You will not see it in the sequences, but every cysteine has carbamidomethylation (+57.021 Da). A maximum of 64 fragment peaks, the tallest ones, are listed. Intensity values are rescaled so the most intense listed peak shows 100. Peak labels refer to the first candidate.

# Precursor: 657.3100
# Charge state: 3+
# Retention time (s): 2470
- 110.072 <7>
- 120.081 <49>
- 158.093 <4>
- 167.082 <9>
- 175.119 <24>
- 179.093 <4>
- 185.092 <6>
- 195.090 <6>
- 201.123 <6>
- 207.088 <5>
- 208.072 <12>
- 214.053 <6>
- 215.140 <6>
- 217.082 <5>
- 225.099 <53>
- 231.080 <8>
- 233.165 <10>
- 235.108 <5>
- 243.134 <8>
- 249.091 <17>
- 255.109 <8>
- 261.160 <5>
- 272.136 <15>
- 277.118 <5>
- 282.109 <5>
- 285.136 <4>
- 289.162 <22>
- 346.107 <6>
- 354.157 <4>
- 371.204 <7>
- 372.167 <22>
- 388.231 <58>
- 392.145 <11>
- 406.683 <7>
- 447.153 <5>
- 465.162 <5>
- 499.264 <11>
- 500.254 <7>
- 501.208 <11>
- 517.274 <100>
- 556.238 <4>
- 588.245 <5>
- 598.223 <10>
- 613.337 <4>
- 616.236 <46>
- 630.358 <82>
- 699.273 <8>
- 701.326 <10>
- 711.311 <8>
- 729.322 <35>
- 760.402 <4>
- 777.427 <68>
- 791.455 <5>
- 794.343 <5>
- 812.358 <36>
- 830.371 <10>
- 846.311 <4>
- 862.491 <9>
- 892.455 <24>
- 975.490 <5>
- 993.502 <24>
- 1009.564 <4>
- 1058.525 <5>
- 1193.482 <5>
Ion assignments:
y1 175.119
y2 289.162
y3 388.231
y4 517.274
y5 630.358
y6 777.427
y7 892.455
y8 993.502
b2 225.099
b3 372.167
b4 501.208
b5 616.236
b6 729.322
b7 830.371
b10 1193.482
y1-NH3 158.093
y2-NH3 272.136
y3-NH3 371.204
y4-H2O 499.264
y5-NH3 613.337
y6-NH3 760.402
y8-H2O 975.490
b2-H2O 207.088
b3-H2O 354.157
b5-H2O 598.223
b6-H2O 711.311
b7-H2O 812.358
b7-H2O++ 406.683
a5 588.245
a6 701.326
int(IT) 215.140
int(TD) 217.082
int(TM[Oxidation]-H2O) 231.080
int(FL-CO) 233.165
int(LE) 243.134
int(TM[Oxidation]) 249.091
int(FL) 261.160
int(FE) 277.118
int(HF) 285.136
int(FED) 392.145
imm H 110.072
imm F 120.081
Candidate: SHFEDITM[Oxidation]TDFLEVNR
Probability correct: 0.90
Other contenders: none close
Formula: C85H128N22O30S
Monoisotopic mass: 1968.8887 Da
Precursor error: +9.9 ppm
Bond coverage: 14 of 15
From protein: Phenylethanolamine N-methyltransferase (PNMT, P11086)
Species: Homo sapiens
Measured neutral mass: 1968.908 Da

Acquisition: Origin (species): Homo sapiens. Fragmentation used: HCD.